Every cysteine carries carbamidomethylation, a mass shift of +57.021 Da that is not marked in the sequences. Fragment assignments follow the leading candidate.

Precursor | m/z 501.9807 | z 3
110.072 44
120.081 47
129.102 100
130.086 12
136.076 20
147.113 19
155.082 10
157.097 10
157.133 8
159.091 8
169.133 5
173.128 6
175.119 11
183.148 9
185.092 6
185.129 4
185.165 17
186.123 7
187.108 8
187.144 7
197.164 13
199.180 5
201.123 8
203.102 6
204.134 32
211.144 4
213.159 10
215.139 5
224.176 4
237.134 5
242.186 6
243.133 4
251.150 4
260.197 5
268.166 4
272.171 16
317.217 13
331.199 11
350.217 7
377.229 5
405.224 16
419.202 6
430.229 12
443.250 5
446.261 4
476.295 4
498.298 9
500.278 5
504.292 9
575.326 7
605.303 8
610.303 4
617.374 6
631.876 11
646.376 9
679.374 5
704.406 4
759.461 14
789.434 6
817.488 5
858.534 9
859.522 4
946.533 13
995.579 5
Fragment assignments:
m/z 147.11: y1 +K
m/z 204.13: y2 +G
m/z 317.22: y3 +I
m/z 446.26: y4 +E
m/z 646.38: y6 +SL
m/z 759.46: y7 +L
m/z 858.53: y8 +V
m/z 995.58: y9 +H
m/z 498.30: y9 2+
m/z 631.88: y12 2+ +PGI
m/z 242.19: b2 +KI
m/z 129.10: y1-H2O
m/z 130.09: y1-NH3
m/z 186.12: y2-H2O
m/z 187.11: y2-NH3
m/z 224.18: b2-H2O
m/z 268.17: IPG internal
m/z 350.22: IHV internal
m/z 405.22: PGIH internal
m/z 443.25: LSLE internal
m/z 504.29: PGIHV internal
m/z 617.37: PGIHVL internal
m/z 110.07: imm(H)
Candidates, best first: {"KIPGIHVLSLEIGK": "99%"}
Modified residues: none
Formula: C70H122N18O18
Calculated mass: 1502.9184 Da
Share of listed intensity explained: 50%
Order taken from the database: K1-I2, P3-I5, S9-L10

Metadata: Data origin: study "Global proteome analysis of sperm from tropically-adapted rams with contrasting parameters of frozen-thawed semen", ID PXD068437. Source organism: Ovis aries. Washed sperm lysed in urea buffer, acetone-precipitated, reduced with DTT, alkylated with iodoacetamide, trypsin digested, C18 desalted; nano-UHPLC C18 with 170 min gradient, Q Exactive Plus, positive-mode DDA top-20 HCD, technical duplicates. Sample details: strain: hair sheep. Proteins were digested with trypsin. The mass spectrometer was Q Exactive Plus.